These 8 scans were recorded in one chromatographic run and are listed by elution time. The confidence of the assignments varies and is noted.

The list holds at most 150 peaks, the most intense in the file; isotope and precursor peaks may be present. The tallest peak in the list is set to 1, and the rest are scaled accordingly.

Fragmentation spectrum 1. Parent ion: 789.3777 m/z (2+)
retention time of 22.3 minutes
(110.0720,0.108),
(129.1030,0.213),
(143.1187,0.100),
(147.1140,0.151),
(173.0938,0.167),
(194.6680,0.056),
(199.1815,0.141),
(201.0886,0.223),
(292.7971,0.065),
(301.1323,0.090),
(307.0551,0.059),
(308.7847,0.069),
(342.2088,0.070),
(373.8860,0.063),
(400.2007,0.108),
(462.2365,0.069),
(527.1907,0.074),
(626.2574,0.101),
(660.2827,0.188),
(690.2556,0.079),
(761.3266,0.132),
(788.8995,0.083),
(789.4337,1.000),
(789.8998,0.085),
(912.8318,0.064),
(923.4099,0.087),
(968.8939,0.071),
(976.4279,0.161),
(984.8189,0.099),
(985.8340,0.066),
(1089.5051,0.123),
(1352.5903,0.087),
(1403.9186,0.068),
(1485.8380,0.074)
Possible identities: {"LIDM(+15.99)LEDNEDVQK": "90%"}
Formula: C65H108N16O27S | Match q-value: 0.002
Peak identities: 129.1030 [y1-H2O], 147.1140 [y1], 199.1815 [a2], 342.2088 [b3], 976.4279 [y8], 1089.5051 [y9]

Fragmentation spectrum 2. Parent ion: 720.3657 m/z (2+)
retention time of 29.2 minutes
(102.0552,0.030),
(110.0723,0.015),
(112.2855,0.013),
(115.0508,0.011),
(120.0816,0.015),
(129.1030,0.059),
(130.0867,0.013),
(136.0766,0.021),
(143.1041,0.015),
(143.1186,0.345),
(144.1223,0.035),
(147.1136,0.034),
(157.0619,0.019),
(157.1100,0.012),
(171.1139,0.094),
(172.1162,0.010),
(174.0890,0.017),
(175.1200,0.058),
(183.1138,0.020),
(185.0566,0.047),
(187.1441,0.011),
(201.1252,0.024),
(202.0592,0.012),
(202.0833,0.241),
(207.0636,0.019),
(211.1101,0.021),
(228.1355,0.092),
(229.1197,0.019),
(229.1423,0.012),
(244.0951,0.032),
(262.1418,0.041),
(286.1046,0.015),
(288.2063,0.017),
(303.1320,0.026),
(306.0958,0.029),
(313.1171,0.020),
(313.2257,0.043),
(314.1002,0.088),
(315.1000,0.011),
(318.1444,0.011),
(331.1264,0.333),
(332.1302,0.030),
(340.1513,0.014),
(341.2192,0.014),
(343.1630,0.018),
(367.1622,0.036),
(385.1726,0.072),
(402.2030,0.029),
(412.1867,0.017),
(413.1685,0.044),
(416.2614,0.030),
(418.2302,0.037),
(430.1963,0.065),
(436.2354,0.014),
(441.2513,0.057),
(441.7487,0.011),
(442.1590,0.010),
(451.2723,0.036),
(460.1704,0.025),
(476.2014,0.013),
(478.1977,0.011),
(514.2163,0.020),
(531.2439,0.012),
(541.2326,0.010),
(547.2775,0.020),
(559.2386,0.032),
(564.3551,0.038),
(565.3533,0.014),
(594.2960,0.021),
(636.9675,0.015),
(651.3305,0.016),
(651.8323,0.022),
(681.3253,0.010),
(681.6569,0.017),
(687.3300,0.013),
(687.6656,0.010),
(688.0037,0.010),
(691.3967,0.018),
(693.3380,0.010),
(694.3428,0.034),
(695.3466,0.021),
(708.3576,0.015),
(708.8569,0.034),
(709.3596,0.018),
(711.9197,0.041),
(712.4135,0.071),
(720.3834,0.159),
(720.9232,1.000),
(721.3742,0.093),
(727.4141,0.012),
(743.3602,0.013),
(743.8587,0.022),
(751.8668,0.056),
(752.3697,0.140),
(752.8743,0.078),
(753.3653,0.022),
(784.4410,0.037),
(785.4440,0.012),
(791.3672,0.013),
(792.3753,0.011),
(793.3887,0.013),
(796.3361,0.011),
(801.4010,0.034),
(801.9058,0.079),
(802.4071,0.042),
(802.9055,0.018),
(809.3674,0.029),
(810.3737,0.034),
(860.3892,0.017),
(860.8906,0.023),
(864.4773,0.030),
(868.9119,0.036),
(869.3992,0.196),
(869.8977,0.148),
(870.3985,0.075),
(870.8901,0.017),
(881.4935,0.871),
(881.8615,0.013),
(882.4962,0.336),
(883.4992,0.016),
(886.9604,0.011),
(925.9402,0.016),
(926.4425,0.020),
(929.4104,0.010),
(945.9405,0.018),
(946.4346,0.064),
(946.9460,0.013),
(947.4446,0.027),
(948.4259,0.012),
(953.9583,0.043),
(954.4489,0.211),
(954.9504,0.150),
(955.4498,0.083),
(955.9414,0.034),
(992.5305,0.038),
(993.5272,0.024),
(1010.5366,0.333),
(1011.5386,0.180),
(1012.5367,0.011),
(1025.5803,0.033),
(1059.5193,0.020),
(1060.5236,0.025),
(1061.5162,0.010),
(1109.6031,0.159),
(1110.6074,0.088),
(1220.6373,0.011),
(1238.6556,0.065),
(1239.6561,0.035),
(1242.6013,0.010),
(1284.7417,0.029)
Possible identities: {"SNEVEPGYLYIR": "99%"}
Formula: C65H98N16O21 | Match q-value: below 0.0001
Peak identities: 102.0552 [E immonium], 136.0766 [Y immonium], 157.1100 [y1-H2O], 174.0890 [a2], 175.1200 [y1], 185.0566 [b2-NH3], 201.1252 [int(EV-CO)], 202.0833 [b2], 211.1101 [int(EV-H2O)], 229.1197 [int(EV)], 244.0951 [int(NE)], 288.2063 [y2], 303.1320 [a3], 313.1171 [b3-H2O], 314.1002 [b3-NH3], 318.1444 [int(PGY)], 331.1264 [b3], 332.1302 [b3 13C], 343.1630 [int(NEV)], 402.2030 [a4], 412.1867 [b4-H2O], 413.1685 [b4-NH3], 430.1963 [b4], 441.2513 [y7++], 441.7487 [y7++ 13C], 451.2723 [y3], 531.2439 [a5], 541.2326 [b5-H2O], 559.2386 [b5], 564.3551 [y4], 565.3533 [y4 13C], 594.2960 [int(PGYLY)], 727.4141 [y5], 784.4410 [y6], 785.4440 [y6 13C], 881.4935 [y7], 882.4962 [y7 13C], 883.4992 [y7 13C2], 992.5305 [y8-H2O], 993.5272 [y8-H2O 13C], 1010.5366 [y8], 1011.5386 [y8 13C], 1012.5367 [y8 13C2], 1109.6031 [y9], 1110.6074 [y9 13C], 1220.6373 [y10-H2O], 1238.6556 [y10], 1239.6561 [y10 13C]

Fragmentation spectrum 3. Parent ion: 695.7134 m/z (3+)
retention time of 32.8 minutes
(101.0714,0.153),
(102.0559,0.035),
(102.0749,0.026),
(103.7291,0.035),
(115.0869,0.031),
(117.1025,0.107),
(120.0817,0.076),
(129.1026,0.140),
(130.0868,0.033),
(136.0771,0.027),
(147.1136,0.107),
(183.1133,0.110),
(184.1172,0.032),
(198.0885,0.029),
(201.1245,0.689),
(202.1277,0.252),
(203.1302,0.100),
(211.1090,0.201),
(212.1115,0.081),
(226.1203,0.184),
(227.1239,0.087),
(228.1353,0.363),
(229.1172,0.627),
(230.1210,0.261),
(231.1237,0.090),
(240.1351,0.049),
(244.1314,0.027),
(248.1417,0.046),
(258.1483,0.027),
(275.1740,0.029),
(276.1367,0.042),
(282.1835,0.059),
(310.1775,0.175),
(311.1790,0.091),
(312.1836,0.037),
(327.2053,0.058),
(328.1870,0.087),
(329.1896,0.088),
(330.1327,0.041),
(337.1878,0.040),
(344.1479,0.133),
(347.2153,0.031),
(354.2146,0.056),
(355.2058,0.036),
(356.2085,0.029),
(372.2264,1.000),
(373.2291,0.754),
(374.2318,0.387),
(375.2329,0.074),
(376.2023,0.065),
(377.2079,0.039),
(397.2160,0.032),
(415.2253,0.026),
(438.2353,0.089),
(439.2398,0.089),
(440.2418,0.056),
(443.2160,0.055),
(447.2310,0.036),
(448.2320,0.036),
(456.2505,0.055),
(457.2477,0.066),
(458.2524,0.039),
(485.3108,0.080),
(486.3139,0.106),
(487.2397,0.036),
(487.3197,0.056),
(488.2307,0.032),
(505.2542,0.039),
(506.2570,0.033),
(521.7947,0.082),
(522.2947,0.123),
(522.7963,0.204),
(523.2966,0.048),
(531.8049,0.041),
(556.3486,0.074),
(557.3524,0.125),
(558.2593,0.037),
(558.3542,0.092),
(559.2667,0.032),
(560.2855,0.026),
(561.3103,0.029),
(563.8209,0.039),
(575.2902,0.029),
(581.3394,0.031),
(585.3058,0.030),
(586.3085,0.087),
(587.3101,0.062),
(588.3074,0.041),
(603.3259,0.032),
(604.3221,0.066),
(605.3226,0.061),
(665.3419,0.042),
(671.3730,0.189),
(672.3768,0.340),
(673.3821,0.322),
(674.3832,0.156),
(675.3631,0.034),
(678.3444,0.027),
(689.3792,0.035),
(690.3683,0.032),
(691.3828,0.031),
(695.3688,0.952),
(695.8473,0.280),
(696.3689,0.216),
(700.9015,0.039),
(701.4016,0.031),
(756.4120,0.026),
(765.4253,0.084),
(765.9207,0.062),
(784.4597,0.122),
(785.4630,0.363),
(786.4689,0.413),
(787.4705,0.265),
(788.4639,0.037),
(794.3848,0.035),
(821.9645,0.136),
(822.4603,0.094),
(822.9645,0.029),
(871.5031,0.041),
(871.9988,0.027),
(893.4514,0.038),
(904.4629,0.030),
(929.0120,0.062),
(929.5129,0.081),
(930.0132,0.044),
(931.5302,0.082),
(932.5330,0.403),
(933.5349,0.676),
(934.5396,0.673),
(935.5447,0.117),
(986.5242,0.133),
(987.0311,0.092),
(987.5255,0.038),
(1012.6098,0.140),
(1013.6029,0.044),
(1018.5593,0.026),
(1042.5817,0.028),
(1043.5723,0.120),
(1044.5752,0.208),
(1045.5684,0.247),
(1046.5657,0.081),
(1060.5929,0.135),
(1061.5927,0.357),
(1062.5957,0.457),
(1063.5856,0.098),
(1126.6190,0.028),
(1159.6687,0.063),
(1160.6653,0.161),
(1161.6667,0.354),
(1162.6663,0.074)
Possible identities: {"IDDVLEMEKPEGLIDKLK": "90%"}
Formula: C92H157N21O31S | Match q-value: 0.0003
Peak identities: 102.0559 [E immonium], 129.1026 [y1-H2O], 130.0868 [y1-NH3], 147.1136 [y1], 201.1245 [a2], 202.1277 [a2 13C], 211.1090 [b2-H2O], 229.1172 [b2], 328.1870 [int(DVL)], 330.1327 [int(DDV)], 344.1479 [b3], 443.2160 [b4], 485.3108 [y4-H2O], 700.9015 [y12++], 701.4016 [y12++ 13C], 756.4120 [y13-H2O++], 765.4253 [y13++], 765.9207 [y13++ 13C], 821.9645 [y14++], 822.4603 [y14++ 13C], 822.9645 [y14++ 13C2], 871.5031 [y15++], 871.9988 [y15++ 13C], 904.4629 [b16-H2O++], 929.0120 [y16++], 929.5129 [y16++ 13C], 930.0132 [y16++ 13C2], 986.5242 [y17++], 987.0311 [y17++ 13C], 987.5255 [y17++ 13C2], 1012.6098 [y9]

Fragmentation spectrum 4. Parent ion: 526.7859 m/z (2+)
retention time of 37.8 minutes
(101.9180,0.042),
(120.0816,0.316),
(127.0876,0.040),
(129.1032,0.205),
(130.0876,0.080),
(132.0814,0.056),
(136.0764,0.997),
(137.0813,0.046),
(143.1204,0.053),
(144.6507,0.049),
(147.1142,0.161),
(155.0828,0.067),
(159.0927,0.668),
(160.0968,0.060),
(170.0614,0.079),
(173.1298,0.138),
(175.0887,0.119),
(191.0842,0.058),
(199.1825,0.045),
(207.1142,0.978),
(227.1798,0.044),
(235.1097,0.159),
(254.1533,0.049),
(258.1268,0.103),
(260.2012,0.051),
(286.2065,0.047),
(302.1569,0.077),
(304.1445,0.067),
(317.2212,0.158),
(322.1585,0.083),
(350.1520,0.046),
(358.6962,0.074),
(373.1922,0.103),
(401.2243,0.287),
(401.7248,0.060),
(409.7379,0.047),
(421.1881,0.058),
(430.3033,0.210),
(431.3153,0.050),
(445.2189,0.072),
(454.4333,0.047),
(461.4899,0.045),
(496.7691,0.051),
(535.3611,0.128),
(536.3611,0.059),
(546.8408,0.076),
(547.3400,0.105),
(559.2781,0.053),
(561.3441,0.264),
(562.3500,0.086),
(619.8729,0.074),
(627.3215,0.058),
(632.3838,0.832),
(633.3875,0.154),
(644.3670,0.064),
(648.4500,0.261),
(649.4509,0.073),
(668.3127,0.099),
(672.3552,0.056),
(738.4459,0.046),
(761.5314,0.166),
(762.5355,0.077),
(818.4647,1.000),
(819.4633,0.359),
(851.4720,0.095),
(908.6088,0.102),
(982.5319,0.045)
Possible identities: {"AYWAMLGIK": "99%"}
Formula: C51H77N11O11S | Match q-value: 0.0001
Peak identities: 129.1032 [y1-H2O], 130.0876 [y1-NH3], 136.0764 [Y immonium], 137.0813 [Y immonium 13C], 147.1142 [y1], 159.0927 [W immonium], 160.0968 [W immonium 13C], 207.1142 [a2], 235.1097 [b2], 258.1268 [int(WA)], 260.2012 [y2], 302.1569 [int(MLG)], 317.2212 [y3], 322.1585 [int(YW-CO)], 350.1520 [int(YW)], 373.1922 [int(AMLG)], 401.2243 [y7-NH3++], 401.7248 [y7-NH3++ 13C], 409.7379 [y7++], 421.1881 [b3], 430.3033 [y4], 561.3441 [y5], 562.3500 [y5 13C], 632.3838 [y6], 633.3875 [y6 13C], 818.4647 [y7], 819.4633 [y7 13C]

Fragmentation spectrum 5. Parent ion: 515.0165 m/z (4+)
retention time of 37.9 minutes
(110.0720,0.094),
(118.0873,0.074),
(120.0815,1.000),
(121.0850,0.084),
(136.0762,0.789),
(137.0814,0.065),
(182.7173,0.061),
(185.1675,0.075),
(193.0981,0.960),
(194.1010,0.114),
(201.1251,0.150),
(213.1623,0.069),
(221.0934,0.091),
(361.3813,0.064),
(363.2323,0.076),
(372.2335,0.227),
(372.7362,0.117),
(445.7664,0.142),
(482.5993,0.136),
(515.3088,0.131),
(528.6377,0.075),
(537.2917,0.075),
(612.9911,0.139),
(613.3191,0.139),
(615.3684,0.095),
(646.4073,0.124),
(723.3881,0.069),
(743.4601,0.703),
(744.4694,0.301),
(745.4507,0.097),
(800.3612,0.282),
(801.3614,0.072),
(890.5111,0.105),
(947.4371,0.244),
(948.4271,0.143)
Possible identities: {"GYDLYHEAAFFPFRVPK": "90%"}
Formula: C101H137N23O24 | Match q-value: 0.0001
Peak identities: 110.0720 [H immonium], 120.0815 [F immonium], 121.0850 [F immonium 13C], 136.0762 [Y immonium], 137.0814 [Y immonium 13C], 193.0981 [a2], 194.1010 [a2 13C], 221.0934 [b2], 372.2335 [y6++], 372.7362 [y6++ 13C], 445.7664 [y7++], 482.5993 [y12+++], 612.9911 [y15+++], 646.4073 [y5], 723.3881 [y12++], 743.4601 [y6], 744.4694 [y6 13C], 890.5111 [y7], 947.4371 [b16-NH3++]

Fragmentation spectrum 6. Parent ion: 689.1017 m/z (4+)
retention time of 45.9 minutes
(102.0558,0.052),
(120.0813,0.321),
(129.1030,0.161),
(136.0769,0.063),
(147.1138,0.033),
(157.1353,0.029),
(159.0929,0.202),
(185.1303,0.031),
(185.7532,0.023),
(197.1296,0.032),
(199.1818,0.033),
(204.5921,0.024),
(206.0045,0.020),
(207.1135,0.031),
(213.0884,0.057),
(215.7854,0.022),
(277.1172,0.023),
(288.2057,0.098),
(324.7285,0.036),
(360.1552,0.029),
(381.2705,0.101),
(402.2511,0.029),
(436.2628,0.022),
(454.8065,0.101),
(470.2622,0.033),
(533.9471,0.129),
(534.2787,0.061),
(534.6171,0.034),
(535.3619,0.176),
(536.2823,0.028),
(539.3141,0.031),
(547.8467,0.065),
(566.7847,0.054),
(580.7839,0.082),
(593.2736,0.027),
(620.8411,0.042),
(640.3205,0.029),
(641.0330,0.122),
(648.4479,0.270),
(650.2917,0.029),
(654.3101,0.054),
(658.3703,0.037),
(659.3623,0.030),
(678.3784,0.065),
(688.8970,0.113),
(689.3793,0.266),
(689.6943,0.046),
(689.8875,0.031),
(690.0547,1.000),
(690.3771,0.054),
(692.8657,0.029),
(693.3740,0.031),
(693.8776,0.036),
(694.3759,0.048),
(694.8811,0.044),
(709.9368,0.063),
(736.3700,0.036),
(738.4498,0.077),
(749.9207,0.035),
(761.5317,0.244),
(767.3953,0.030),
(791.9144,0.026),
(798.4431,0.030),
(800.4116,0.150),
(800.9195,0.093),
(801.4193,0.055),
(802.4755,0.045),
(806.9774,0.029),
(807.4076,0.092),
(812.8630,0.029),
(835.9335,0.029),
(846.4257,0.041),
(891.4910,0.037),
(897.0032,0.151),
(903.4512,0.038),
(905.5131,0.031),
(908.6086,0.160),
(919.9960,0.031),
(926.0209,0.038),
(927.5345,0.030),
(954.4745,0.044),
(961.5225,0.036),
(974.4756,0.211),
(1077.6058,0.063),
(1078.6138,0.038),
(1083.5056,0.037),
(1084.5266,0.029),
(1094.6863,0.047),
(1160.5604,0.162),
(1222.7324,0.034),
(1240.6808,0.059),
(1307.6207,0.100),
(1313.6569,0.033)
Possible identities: {"ELGHVAEAFEAPDFYGAFSALKDLR": "90%"}
Formula: C127H185N31O38 | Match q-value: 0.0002
Peak identities: 102.0558 [a1], 120.0813 [F immonium], 136.0769 [Y immonium], 288.2057 [y2], 360.1552 [int(PDF)], 533.9471 [y14+++], 534.2787 [y14+++ 13C], 534.6171 [y14+++ 13C2], 536.2823 [b5], 539.3141 [y10++], 620.8411 [y11++], 694.3759 [y12++], 694.8811 [y12++ 13C], 736.3700 [b7], 791.9144 [y14-NH3++], 800.4116 [y14++], 800.9195 [y14++ 13C], 801.4193 [y14++ 13C2], 802.4755 [y7], 807.4076 [b8], 835.9335 [y15++], 954.4745 [b9], 1077.6058 [y10], 1078.6138 [y10 13C], 1083.5056 [b10], 1240.6808 [y11]

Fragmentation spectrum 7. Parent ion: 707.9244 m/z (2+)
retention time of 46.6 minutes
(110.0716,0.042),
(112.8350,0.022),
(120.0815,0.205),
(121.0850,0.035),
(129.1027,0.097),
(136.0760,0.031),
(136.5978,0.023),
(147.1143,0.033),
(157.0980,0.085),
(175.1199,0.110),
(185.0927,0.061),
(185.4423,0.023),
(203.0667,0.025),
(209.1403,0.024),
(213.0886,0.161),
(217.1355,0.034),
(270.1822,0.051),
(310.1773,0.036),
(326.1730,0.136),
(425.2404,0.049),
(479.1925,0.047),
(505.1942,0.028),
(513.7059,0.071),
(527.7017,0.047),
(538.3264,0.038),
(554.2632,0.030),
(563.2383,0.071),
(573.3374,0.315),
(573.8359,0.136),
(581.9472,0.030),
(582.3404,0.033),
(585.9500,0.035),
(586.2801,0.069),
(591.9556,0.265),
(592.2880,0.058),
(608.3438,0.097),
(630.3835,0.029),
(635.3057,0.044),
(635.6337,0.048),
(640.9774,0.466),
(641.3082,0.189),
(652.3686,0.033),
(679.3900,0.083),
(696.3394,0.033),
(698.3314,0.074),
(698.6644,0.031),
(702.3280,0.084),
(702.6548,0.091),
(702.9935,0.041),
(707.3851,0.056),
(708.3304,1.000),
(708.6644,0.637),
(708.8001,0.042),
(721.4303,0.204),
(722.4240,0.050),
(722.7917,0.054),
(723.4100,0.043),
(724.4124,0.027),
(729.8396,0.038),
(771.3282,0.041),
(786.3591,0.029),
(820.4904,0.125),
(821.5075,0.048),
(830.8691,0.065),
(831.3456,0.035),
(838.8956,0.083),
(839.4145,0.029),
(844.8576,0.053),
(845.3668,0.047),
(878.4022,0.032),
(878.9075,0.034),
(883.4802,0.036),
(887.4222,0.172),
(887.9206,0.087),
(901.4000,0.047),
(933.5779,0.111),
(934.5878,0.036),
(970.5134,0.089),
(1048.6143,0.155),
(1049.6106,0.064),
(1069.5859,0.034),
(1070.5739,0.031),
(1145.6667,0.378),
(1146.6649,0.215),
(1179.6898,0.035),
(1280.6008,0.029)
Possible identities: {"GVIPDIVINALYK": "99%"}
Formula: C67H111N15O18 | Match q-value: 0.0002
Peak identities: 129.1027 [a2], 136.0760 [Y immonium], 147.1143 [y1], 157.0980 [b2], 270.1822 [b3], 310.1773 [y2], 326.1730 [int(IPD)], 425.2404 [int(VIPD)], 538.3264 [int(PDIVI)], 573.3374 [y10++], 573.8359 [y10++ 13C], 608.3438 [y5], 652.3686 [int(PDIVIN)], 721.4303 [y6], 820.4904 [y7], 933.5779 [y8], 934.5878 [y8 13C], 1048.6143 [y9], 1049.6106 [y9 13C], 1145.6667 [y10], 1146.6649 [y10 13C]

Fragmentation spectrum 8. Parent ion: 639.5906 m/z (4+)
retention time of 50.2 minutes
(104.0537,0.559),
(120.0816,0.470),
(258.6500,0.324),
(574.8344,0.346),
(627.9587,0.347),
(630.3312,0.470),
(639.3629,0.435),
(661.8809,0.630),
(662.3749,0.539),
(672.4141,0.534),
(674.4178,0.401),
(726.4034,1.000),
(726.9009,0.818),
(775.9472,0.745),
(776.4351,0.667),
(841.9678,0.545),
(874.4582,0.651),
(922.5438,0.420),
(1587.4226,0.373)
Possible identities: {"KYGGPTAQAMVESALEHIALLEAR": "60%"}
Peak identities: 104.0537 [M immonium], 661.8809 [y12++], 672.4141 [y6], 726.4034 [y13++], 726.9009 [y13++ 13C], 775.9472 [y14++], 874.4582 [b9], 922.5438 [y8]

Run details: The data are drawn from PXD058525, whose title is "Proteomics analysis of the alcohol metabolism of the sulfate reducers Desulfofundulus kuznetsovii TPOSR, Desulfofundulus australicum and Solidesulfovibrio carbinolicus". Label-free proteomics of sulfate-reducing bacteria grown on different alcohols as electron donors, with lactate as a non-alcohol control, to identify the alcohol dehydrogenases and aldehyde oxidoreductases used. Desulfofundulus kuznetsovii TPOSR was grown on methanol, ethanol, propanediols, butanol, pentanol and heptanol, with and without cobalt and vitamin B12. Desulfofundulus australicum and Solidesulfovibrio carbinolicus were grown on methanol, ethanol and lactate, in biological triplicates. Experimental condition: material: cells; genotype: wild type; treatment: electron donor: methanol; dose: 20 mM; medium: sulfate basal medium with cobalt and vitamin B12; time: mid-exponential phase. The proteins underwent trypsin digestion. Instrument used: Orbitrap Exploris 480. Fragmentation used: HCD.